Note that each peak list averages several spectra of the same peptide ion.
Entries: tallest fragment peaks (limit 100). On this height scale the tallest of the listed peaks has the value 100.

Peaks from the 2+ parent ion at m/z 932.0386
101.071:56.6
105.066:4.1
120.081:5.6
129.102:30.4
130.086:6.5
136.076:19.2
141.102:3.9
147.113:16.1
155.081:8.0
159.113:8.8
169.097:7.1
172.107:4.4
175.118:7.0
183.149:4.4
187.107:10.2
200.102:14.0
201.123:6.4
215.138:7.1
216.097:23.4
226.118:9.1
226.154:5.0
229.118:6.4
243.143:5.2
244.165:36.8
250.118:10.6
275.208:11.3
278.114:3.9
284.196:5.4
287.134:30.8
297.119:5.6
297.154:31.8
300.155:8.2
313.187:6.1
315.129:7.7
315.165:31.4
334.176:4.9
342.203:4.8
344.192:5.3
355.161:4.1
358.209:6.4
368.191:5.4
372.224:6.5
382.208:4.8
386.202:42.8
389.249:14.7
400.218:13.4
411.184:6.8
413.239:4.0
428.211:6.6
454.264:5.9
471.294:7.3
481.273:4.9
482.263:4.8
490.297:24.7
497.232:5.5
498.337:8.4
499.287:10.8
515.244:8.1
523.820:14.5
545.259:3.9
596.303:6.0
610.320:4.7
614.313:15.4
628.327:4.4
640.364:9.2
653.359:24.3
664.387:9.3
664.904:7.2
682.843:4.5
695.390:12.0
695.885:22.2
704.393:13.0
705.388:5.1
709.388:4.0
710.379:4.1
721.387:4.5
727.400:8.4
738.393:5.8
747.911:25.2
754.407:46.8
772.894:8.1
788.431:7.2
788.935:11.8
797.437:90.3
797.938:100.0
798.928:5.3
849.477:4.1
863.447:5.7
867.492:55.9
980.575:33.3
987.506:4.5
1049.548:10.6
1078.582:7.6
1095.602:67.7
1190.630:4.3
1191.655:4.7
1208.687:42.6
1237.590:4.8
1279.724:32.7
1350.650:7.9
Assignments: 175.118 (y1), 797.437 (y7), 1095.602 (y10), 1208.687 (y11), 1279.724 (y12), 640.364 (y12^2), 704.393 (y13^2), 229.118 (b2), 342.203 (b3), 788.431 (b15^2), 499.287 (y4-17), 1078.582 (y10-17), 1191.655 (y11-17), 695.390 (y13-18^2), 695.885 (y13-17^2), 201.123 (a2), 411.184 (int(PPSE)), 788.935 (b15^2 13C)
Call: DIINKALNAIPPSEVLR (almost certain)
Modifications: none | Monoisotopic mass: 1862.0625 Da | Intensity explained: 25% | Cleavages seen: 9 of 16 | Protein match: Sensor protein EvgS (evgS, P30855) | Protein positions: 497-513 | Organism: Escherichia coli | Residues whose order the peaks leave open: D1-I2, N8-I10, P11-V15

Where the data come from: Species: Escherichia coli. Method used for fragmentation: HCD.